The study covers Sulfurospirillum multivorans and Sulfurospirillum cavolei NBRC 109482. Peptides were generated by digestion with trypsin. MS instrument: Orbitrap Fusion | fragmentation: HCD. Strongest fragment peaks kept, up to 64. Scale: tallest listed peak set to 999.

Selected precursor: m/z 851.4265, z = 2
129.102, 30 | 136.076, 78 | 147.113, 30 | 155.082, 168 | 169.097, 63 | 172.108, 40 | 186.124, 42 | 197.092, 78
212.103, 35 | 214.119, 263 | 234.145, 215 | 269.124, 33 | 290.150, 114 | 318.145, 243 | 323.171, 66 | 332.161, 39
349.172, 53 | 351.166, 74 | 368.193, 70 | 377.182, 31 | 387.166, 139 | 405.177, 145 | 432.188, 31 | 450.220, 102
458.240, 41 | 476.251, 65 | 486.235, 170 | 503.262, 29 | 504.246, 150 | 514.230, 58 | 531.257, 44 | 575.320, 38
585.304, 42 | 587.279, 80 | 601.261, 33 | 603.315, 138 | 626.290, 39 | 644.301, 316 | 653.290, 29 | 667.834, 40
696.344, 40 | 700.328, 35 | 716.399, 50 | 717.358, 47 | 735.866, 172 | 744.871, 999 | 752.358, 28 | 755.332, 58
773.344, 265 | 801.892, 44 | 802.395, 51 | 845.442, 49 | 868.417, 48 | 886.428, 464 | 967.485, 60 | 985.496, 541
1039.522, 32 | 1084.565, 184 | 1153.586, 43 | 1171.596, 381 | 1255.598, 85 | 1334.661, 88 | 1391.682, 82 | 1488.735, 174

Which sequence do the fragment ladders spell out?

The precursor sits at m/z 851.4265 with charge 2+, so the neutral mass is 1700.838 Da.

y ions, from the C-terminus, starting at water plus a proton (19.018):
y1 147.113: +128.095 = K
y2 234.145: +87.032 = S
y3 349.172: +115.027 = D
y4 450.220: +101.048 = T
y5 587.279: +137.059 = H
y6 644.301: +57.022 = G
y7 773.344: +129.043 = E
y8 886.428: +113.084 = L/I
y9 985.496: +99.068 = V
y10 1084.565: +99.069 = V
y11 1171.596: +87.031 = S
y12 1334.661: +163.065 = Y
y13 1391.682: +57.021 = G
y14 1488.735: +97.053 = P
Last y -> MH+ (whole peptide): 213.11 = possibly G + R, or N + V (order not shown)

b ladder, starting at 1.007 for a proton, read from the N-terminus:
b2 214.119: +213.112 = possibly G + R, or N + V (order not shown)
b4 368.193: +154.074 = possibly G + P (order not shown)
b5 531.257: +163.064 = Y
b7 717.358: +186.101 = possibly S + V (order not shown)

Sequence with mass gaps: [213.112 Da]PGYSVVLEGHTDSK. Each L may be isoleucine.

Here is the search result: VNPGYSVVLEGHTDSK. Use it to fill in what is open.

The gap of 213.112 is VN, calculated 213.111.
Whole peptide: calculated 1700.837 Da, measured 1700.838.

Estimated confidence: 0.99
Matched peaks: {"y1-H2O": 129.102, "Imm-Y": 136.076, "y1": 147.113, "int(PG)": 155.082, "a2": 186.124, "b2-NH3": 197.092, "int(NP)": 212.103, "b2": 214.119, "y2": 234.145, "int(NPG)": 269.124, "int(PGY)": 318.145, "y3": 349.172, "b4-NH3": 351.166, "b4": 368.193, "int(PGYS)": 405.177, "int(NPGY)": 432.188, "y4": 450.220, "a5": 503.262, "int(PGYSV)": 504.246, "b5-NH3": 514.230, "b5": 531.257, "y5": 587.279, "b6-NH3": 601.261, "int(PGYSVV)": 603.315, "y6-H2O": 626.290, "y6": 644.301, "y12^2": 667.834, "y13^2": 696.344, "b7-NH3": 700.328, "b7": 717.358, "y14-H2O^2": 735.866, "y14^2": 744.871, "y7-H2O": 755.332, "y7": 773.344, "y15^2": 801.892, "y15^2 isotope": 802.395, "y8-H2O": 868.417, "y8": 886.428, "y9-H2O": 967.485, "y9": 985.496, "y10": 1084.565, "y11-H2O": 1153.586, "y11": 1171.596, "y12": 1334.661, "y13": 1391.682, "y14": 1488.735}